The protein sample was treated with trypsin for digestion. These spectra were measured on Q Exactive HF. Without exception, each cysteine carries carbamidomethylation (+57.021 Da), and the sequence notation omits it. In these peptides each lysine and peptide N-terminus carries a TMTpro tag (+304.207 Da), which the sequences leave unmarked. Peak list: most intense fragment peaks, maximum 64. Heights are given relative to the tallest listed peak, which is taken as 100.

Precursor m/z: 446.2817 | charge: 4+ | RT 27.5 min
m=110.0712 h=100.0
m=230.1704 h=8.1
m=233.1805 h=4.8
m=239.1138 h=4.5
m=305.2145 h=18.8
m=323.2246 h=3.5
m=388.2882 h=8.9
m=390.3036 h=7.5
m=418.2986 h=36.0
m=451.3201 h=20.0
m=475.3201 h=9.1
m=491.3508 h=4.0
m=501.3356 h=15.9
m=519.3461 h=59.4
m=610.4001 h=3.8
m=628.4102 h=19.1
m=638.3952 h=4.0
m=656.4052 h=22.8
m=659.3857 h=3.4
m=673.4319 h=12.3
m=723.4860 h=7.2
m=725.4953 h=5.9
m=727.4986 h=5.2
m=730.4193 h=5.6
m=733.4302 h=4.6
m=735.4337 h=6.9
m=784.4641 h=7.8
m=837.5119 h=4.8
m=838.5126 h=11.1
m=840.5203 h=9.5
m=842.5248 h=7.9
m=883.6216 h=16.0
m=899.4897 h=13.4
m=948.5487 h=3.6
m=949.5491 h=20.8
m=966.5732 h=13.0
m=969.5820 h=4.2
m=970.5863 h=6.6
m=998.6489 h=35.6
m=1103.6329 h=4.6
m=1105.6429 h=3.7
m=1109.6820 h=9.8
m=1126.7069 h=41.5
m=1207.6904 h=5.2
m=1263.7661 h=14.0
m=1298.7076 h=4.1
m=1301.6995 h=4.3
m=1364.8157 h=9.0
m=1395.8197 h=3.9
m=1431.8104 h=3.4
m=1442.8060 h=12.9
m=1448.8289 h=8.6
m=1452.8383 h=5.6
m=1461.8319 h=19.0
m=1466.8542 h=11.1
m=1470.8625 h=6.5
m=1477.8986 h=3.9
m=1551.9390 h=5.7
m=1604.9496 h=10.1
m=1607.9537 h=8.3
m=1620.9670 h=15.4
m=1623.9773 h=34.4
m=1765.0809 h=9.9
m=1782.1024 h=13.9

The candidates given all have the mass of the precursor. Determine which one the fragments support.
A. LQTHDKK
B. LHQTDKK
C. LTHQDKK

Answer: C, LTHQDKK. Match counts for b and y ions: 7 for A, 7 for B and 11 for C.

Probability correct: 99%
Identified fragments:
451.32	y1
883.62	y2
998.65	y3
1126.71	y4
1263.77	y5
1364.82	y6
418.30	b1
519.35	b2
656.41	b3
784.46	b4
899.49	b5
1109.68	y4-NH3
501.34	b2-H2O
638.40	b3-H2O
390.30	a1
491.35	a2
628.41	a3
1782.10	precursor
239.11	int. TH
110.07	immonium H
305.21	cleaved tag